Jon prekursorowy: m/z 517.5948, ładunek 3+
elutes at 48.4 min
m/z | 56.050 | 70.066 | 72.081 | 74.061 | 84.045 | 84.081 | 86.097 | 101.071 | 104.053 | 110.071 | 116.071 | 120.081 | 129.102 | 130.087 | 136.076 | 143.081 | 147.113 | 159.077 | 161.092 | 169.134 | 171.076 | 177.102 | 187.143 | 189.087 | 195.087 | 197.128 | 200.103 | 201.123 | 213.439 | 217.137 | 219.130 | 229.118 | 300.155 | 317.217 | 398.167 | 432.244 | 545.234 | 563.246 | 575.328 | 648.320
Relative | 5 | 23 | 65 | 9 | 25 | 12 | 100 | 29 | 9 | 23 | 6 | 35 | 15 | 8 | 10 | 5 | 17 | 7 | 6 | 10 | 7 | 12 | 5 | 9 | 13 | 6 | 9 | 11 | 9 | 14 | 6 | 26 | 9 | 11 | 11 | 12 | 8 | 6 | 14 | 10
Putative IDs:
#1 ESAQFVQITDN[Deamidated]GLK - 80%
Fragment matches: 86.097 (Imm-L/I) | 72.081 (Imm-V) | 120.081 (Imm-F) | 101.071 (Imm-Q) | 84.045 (Imm-E-H2O) | 147.113 (y1) | 129.102 (y1-H2O) | 84.081 (Imm-K-NH3) | 432.244 (y4) | 317.217 (y3) | 398.167 (b4-H2O) | 648.320 (y6) | 200.103 (int AQ) | 74.061 (y1^2+) | 189.087 (a2) | 130.087 (y1-NH3) | 545.234 (b5-H2O) | 159.077 (int SA) | 563.246 (b5)

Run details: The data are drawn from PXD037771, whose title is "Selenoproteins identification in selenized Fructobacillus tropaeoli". The sample was taken from Fructobacillus tropaeoli. Experimental condition: strain: CRL 2034; material: cell-free extract; medium: MRSf; time: 24 h growth; extract: size-exclusion chromatography selenium peak fraction, trypsin digest. Protease used: trypsin. The fragmentation method was HCD, and the measurements were made on Q Exactive HF.